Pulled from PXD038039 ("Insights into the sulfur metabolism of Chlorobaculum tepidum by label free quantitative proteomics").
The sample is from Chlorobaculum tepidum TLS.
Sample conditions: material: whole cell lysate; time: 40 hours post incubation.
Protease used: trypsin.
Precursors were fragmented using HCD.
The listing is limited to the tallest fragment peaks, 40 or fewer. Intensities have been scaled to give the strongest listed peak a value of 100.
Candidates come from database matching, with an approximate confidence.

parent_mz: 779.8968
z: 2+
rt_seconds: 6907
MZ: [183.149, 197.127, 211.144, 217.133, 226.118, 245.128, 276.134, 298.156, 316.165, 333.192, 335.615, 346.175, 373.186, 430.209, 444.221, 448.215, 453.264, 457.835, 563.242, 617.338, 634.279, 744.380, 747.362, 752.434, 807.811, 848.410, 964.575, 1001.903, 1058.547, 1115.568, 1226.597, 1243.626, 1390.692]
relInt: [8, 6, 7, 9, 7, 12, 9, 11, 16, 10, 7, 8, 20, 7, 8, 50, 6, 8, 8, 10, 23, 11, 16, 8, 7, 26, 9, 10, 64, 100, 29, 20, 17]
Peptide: APFQGPLTIADGSER 0.99
PTMs: none; Theoretical neutral mass: 1557.7787 Da; Precursor mass error: +0.2 ppm; Matched intensity: 83%; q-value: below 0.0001; From protein: Transcriptional regulator MntR (CT1737, Q8KBP8); Residues whose order the peaks leave open: P6-L7, G12-R15
Fragment annotation: {"y4": 448.215, "y5": 563.242, "y6": 634.279, "y7": 747.362, "y8": 848.410, "y10": 1058.547, "y11": 1115.568, "y12": 1243.626, "y13": 1390.692, "y14^2": 744.380, "b3": 316.165, "b4": 444.221, "y3-H2O": 373.186, "y4-H2O": 430.209, "y12-NH3": 1226.597, "b3-H2O": 298.156, "int. PL-CO": 183.149, "int. PL": 211.144, "int. PF-CO": 217.133, "int. PF": 245.128, "int. FQ": 276.134}